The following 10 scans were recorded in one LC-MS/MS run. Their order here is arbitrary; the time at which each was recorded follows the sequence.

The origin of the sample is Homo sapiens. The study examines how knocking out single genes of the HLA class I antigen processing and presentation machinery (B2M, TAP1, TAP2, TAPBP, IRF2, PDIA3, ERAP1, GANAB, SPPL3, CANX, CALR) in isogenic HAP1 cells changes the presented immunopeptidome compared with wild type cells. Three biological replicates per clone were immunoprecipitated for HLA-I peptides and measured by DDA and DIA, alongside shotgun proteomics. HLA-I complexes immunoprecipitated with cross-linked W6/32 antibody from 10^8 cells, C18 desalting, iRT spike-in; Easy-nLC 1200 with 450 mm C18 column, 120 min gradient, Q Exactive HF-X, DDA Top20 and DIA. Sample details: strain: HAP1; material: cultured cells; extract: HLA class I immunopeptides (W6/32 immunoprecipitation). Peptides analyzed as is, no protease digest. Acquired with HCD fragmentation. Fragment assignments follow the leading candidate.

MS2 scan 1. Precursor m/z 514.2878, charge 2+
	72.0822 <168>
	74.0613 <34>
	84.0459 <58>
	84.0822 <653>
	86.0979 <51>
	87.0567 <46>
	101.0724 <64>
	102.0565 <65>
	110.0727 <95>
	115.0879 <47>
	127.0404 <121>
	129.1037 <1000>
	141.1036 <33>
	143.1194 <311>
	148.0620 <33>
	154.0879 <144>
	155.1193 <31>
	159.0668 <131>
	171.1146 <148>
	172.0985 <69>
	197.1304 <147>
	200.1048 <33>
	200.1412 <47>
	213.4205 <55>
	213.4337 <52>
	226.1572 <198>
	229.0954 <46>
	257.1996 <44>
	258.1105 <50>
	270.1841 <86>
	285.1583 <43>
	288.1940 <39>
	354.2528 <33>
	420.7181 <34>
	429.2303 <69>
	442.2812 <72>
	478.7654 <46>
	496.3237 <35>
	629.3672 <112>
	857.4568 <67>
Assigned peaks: [(84.0822, "imm K-NH3"), (143.1194, "a_2"), (72.0822, "imm V"), (171.1146, "b_2"), (629.3672, "y_5"), (429.2303, "y_7++"), (857.4568, "y_7"), (102.0565, "imm E"), (101.0724, "imm Q"), (84.0459, "imm E-H2O"), (258.1105, "y_2-H2O"), (478.7654, "y_8++"), (87.0567, "imm N"), (285.1583, "b_3"), (420.7181, "y_7-NH3++"), (354.2528, "internal PKK"), (148.0620, "y_1")]
Matches:
1) AVNNPKKQE (very strong, 99%)
tR = 15.5 min

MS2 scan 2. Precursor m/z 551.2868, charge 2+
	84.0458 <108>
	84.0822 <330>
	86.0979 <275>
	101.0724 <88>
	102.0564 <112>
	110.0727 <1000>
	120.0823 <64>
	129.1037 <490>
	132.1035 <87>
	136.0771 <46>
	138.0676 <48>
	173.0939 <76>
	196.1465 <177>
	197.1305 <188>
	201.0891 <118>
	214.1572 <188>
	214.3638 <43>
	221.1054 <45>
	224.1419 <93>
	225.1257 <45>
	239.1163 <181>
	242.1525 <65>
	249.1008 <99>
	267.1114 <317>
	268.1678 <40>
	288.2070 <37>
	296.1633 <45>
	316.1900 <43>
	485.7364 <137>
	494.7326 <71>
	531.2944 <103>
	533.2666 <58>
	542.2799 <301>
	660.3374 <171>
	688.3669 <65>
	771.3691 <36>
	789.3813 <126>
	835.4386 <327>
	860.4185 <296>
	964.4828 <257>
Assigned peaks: [(542.2799, "prec-H2O++"), (860.4185, "y_7"), (86.0979, "imm L/I"), (214.1572, "a_2"), (660.3374, "y_5"), (485.7364, "b_8++"), (789.3813, "y_6"), (102.0564, "imm E"), (84.0458, "imm E-H2O"), (531.2944, "y_4"), (224.1419, "b_2-H2O"), (101.0724, "a_1"), (132.1035, "y_1"), (242.1525, "b_2"), (225.1257, "b_2-NH3"), (296.1633, "b_3-NH3"), (288.2070, "y_2"), (771.3691, "y_6-H2O")]
Matches:
1) QLAEENERL (very strong, 99%)
Probable co-eluting peptide: HEFSREPSL [z=2] - b_2 267.1114, y_3 316.1900, y_6 688.3669, y_7 835.4386, y_8 964.4828
tR = 43.1 min

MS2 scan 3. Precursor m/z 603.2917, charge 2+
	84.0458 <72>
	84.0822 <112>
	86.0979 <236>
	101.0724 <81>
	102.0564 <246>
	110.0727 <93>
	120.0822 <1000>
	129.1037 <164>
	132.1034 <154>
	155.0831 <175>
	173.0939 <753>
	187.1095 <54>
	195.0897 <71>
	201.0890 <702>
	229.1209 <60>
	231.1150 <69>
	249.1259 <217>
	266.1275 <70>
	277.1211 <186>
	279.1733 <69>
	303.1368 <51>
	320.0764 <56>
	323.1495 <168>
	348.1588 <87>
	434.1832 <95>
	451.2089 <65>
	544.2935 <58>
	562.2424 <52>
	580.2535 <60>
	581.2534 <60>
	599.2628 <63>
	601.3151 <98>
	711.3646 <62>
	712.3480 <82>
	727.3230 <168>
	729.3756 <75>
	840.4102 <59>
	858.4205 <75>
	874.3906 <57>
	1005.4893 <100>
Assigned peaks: [(120.0822, "imm F"), (173.0939, "a_2"), (201.0890, "b_2"), (102.0564, "imm E"), (86.0979, "imm L/I"), (249.1259, "internal EF-CO"), (277.1211, "internal EF"), (323.1495, "internal QGH"), (132.1034, "y_1"), (1005.4893, "y_8"), (601.3151, "y_5"), (110.0727, "imm H"), (348.1588, "b_3"), (712.3480, "y_6-NH3"), (101.0724, "imm Q"), (729.3756, "y_6"), (858.4205, "y_7"), (84.0458, "imm E-H2O"), (195.0897, "internal GH"), (266.1275, "internal HQ"), (279.1733, "y_2"), (451.2089, "internal QGHQ"), (840.4102, "y_7-H2O"), (544.2935, "y_4")]
Matches:
1) AEFEQGHQFL (very strong, 99%)
tR = 68.9 min

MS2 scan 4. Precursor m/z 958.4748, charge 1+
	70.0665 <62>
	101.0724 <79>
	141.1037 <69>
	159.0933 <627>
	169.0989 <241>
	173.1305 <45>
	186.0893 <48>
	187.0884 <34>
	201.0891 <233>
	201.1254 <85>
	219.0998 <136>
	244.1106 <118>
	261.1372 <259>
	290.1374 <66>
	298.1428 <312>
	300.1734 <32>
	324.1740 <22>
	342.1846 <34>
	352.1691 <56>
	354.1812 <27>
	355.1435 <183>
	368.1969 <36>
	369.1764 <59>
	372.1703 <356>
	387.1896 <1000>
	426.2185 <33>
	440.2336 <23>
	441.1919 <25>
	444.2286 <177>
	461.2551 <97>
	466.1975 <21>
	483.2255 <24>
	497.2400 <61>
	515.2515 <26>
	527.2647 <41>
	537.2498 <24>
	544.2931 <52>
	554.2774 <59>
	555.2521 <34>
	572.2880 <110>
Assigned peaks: [(387.1896, "y_4"), (159.0933, "imm W"), (372.1703, "internal WGQ"), (298.1428, "internal PAE"), (169.0989, "internal PA"), (201.0891, "y_2-H2O"), (444.2286, "b_4"), (219.0998, "y_2"), (244.1106, "internal WG"), (572.2880, "b_5"), (201.1254, "b_2"), (101.0724, "imm Q"), (141.1037, "internal PA-CO"), (290.1374, "y_3"), (70.0665, "imm P"), (497.2400, "y_5-H2O"), (369.1764, "y_4-H2O"), (554.2774, "b_5-H2O"), (544.2931, "a_5"), (186.0893, "internal GQ"), (173.1305, "a_2"), (426.2185, "b_4-H2O"), (300.1734, "internal LW"), (354.1812, "internal GQPA"), (515.2515, "y_5")]
Matches:
1) SLWGQPAEA (strong, 95%)
tR = 72.6 min

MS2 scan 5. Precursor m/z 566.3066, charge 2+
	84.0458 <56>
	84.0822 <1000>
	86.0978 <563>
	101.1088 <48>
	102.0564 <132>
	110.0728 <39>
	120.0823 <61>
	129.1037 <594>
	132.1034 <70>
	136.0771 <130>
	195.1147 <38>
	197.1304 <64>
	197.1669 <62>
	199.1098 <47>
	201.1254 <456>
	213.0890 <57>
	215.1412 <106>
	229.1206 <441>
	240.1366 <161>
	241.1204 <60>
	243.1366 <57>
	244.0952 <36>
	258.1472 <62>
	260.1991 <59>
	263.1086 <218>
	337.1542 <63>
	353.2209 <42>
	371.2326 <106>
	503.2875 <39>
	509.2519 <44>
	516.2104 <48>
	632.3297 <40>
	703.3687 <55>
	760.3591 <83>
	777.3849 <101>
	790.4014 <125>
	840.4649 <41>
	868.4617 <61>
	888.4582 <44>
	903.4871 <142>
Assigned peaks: [(84.0822, "imm K-NH3"), (86.0978, "imm L/I"), (201.1254, "a_2"), (229.1206, "b_2"), (903.4871, "y_8"), (102.0564, "imm E"), (790.4014, "y_7"), (371.2326, "y_3-H2O"), (132.1034, "y_1"), (260.1991, "y_2"), (84.0458, "imm E-H2O"), (703.3687, "y_6"), (101.1088, "imm K"), (632.3297, "y_5"), (503.2875, "y_4")]
Matches:
1) VELSAENEKL (very strong, 99%)
tR = 56.4 min

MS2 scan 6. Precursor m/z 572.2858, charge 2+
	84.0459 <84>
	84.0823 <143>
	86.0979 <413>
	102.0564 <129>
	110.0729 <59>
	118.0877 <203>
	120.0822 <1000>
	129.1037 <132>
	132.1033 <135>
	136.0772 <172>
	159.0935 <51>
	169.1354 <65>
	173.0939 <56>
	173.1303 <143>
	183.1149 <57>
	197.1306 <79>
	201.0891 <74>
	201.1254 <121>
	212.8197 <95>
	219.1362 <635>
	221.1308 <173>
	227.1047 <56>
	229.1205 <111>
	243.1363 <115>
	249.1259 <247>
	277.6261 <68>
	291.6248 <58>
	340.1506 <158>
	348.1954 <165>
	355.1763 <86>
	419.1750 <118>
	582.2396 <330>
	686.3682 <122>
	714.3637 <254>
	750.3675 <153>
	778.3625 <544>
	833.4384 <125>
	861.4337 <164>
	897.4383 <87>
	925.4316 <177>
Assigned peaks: [(120.0822, "imm F"), (219.1362, "y_2"), (778.3625, "b_6"), (582.2396, "b_4"), (714.3637, "b_6-CH4SO"), (249.1259, "internal FT"), (118.0877, "y_1"), (925.4316, "b_7"), (221.1308, "internal FT-CO"), (136.0772, "imm Y"), (348.1954, "y_3-H2O"), (861.4337, "b_7-CH4SO"), (340.1506, "b_5++"), (750.3675, "a_6"), (201.1254, "y_2-H2O"), (419.1750, "b_3"), (897.4383, "a_7"), (355.1763, "b_3-CH4SO"), (197.1306, "internal PV"), (169.1354, "internal PV-CO"), (291.6248, "b_4++")]
Matches:
1) RM[+15.9949]DYPVFTV (very strong, 99%)
tR = 82.4 min

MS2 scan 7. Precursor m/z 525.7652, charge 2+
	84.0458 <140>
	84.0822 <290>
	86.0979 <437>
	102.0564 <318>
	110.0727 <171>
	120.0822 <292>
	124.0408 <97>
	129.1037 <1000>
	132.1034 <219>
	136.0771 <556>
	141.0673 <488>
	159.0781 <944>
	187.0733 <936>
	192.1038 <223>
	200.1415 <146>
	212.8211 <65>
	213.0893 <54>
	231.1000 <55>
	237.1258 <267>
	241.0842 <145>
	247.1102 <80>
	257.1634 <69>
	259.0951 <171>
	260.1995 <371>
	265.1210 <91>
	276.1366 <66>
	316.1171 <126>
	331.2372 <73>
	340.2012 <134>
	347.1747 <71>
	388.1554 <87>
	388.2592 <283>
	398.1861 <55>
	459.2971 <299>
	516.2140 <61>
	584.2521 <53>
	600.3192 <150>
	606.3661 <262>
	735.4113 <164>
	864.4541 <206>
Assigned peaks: [(159.0781, "a_2"), (187.0733, "b_2"), (86.0979, "imm L/I"), (260.1995, "y_2"), (102.0564, "imm E"), (459.2971, "y_5"), (120.0822, "imm F"), (84.0822, "imm K-NH3"), (388.2592, "y_4"), (606.3661, "y_6"), (132.1034, "y_1"), (864.4541, "y_8"), (259.0951, "internal EE"), (735.4113, "y_7"), (200.1415, "internal AK"), (241.0842, "internal EE-H2O"), (84.0458, "imm E-H2O"), (316.1171, "b_3"), (331.2372, "y_3"), (347.1747, "internal FAGA"), (257.1634, "internal GAK"), (276.1366, "internal FAG"), (231.1000, "internal EE-CO")]
Matches:
1) GEEEFAGAKL (very strong, 99%)
tR = 60.5 min

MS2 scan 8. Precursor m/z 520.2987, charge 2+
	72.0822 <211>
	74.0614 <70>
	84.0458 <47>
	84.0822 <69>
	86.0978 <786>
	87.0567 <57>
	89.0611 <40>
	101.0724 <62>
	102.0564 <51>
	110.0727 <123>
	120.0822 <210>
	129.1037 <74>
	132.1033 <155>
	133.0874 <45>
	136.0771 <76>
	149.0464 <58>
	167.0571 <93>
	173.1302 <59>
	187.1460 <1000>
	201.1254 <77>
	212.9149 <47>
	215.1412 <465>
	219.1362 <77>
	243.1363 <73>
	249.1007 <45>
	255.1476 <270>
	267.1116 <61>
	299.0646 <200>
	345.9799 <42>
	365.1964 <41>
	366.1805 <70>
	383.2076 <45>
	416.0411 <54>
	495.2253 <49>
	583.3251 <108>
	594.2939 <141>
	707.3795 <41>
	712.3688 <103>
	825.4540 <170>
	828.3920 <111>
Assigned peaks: [(187.1460, "a_2"), (86.0978, "imm L/I"), (215.1412, "b_2"), (255.1476, "y_2"), (72.0822, "imm V"), (825.4540, "y_7"), (110.0727, "imm H"), (583.3251, "y_5"), (712.3688, "y_6"), (201.1254, "internal SI"), (243.1363, "internal LE"), (74.0614, "a_1"), (366.1805, "y_3-NH3"), (101.0724, "imm Q"), (173.1302, "internal SI-CO"), (102.0564, "imm E"), (84.0458, "imm E-H2O"), (383.2076, "y_3"), (365.1964, "y_3-H2O")]
Matches:
1) TLLESIQHV (very strong, 99%)
tR = 79.4 min

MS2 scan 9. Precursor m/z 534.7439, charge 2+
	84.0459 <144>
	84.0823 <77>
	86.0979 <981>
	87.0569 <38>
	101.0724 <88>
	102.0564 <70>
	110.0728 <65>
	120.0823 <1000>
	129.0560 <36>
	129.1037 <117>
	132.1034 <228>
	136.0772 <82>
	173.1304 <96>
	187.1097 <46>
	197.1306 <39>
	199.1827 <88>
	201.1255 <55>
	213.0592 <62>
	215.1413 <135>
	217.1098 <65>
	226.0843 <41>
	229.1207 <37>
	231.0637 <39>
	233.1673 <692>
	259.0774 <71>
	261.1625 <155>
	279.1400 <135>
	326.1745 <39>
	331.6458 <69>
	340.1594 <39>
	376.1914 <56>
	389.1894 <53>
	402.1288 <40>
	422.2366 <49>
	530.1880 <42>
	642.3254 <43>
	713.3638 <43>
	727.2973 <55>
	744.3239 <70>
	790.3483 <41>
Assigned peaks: [(120.0823, "imm F"), (86.0979, "imm L/I"), (233.1673, "a_2"), (132.1034, "y_1"), (261.1625, "b_2"), (84.0459, "imm Q-NH3"), (215.1413, "y_2-CH4SO"), (279.1400, "y_2"), (101.0724, "imm Q"), (744.3239, "y_7-CH4SO"), (376.1914, "b_3"), (201.1255, "internal LD-CO"), (389.1894, "y_3-H2O"), (790.3483, "b_7"), (402.1288, "internal DDGN"), (231.0637, "internal DD"), (87.0569, "imm N"), (229.1207, "internal LD")]
Matches:
1) FLDDGNQM[+15.9949]L (very strong, 99%)
tR = 72.7 min

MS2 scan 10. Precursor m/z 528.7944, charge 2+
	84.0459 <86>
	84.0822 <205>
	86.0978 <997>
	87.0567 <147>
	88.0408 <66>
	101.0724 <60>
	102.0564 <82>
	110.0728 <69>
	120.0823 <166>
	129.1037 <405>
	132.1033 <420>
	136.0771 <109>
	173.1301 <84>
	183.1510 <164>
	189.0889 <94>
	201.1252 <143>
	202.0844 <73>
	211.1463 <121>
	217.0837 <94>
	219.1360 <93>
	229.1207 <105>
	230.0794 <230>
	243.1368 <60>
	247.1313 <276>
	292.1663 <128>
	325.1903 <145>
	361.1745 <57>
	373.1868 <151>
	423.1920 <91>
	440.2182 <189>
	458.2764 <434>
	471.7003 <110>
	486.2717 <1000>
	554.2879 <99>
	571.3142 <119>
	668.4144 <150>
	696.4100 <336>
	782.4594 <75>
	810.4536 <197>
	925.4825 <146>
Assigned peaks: [(486.2717, "b_4"), (86.0978, "imm L/I"), (458.2764, "a_4"), (132.1033, "y_1"), (696.4100, "b_6"), (247.1313, "y_2"), (230.0794, "internal ND"), (810.4536, "b_7"), (440.2182, "internal PLND"), (183.1510, "internal IP-CO"), (373.1868, "b_3"), (668.4144, "a_6"), (87.0567, "imm N"), (925.4825, "b_8"), (325.1903, "internal PLN"), (201.1252, "internal SI"), (292.1663, "b_5++"), (211.1463, "internal IP"), (571.3142, "y_5"), (229.1207, "y_2-H2O"), (554.2879, "y_5-NH3"), (189.0889, "internal ES-CO"), (217.0837, "internal ES"), (84.0459, "imm E-H2O"), (173.1301, "internal SI-CO"), (102.0564, "imm E"), (782.4594, "a_7"), (202.0844, "internal ND-CO"), (88.0408, "imm D"), (361.1745, "y_3")]
Matches:
1) RESIPLNDL (very strong, 99%)
tR = 74.0 min